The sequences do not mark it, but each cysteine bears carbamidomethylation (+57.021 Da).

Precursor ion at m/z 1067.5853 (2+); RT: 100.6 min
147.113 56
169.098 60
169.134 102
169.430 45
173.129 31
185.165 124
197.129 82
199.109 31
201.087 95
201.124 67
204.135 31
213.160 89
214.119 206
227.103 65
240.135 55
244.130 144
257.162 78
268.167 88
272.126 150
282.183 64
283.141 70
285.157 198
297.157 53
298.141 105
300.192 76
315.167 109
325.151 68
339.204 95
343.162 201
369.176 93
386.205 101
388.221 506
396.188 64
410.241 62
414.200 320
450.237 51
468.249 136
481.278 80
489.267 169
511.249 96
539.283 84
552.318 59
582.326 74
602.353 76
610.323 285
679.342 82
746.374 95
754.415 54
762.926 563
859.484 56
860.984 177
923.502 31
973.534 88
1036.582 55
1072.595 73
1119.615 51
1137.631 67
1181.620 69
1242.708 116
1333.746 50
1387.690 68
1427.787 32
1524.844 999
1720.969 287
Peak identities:
| m/z | ion |
|---|---|
| 147.113 | y1 |
| 204.135 | y2 |
| 388.221 | y4 |
| 489.267 | y5 |
| 602.353 | y6 |
| 859.484 | y9 |
| 973.534 | y10 |
| 1072.595 | y11 |
| 1242.708 | y13 |
| 1427.787 | y15 |
| 1524.844 | y16 |
| 762.926 | y16^2 |
| 1720.969 | y18 |
| 860.984 | y18^2 |
| 214.119 | b3 |
| 285.157 | b4 |
| 414.200 | b5 |
| 511.249 | b6 |
| 610.323 | b7 |
| 754.415 | y16-NH3^2 |
| 396.188 | b5-H2O |
| 257.162 | a4 |
| 386.205 | a5 |
| 582.326 | a7 |
| 169.134 | PV-CO internal |
| 173.129 | SL-CO internal |
| 185.165 | LV-CO internal |
| 197.129 | PV internal |
| 199.109 | TP internal |
| 201.087 | AE internal |
| 201.124 | SL internal |
| 213.160 | LV internal |
| 227.103 | EP internal |
| 272.126 | AAE internal |
| 283.141 | PGQ internal |
| 298.141 | AEP internal |
| 343.162 | AAAE internal |
| 369.176 | AAEP internal |
| 552.318 | PGQGLV internal |
Rank 1: AAAAEPVPGQGLVNGSLLTPSGK
Match confidence: 0.99
Close rivals: none found
PTMs: none
Intensity explained: 77%
Protein match: Calponin-homology (CH) domain-containing protein (NEMVEDRAFT_v1g239614, A7RNL3)
Protein positions: 1988-2010
Species: Nematostella vectensis
Observed mass: 2133.156 Da
Peptide ends: one end was not made by the enzyme
Residues the ladder does not order: G9-Q10, G11-L12, G15-L17, P20-S21

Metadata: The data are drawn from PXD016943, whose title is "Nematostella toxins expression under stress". Species of origin: Nematostella vectensis. Sample details: material: whole polyps (3 females pooled); strain: North Carolina population; treatment: control (20 °C, normal conditions). Protease: trypsin. The instrument was Q Exactive, and the fragmentation method was HCD.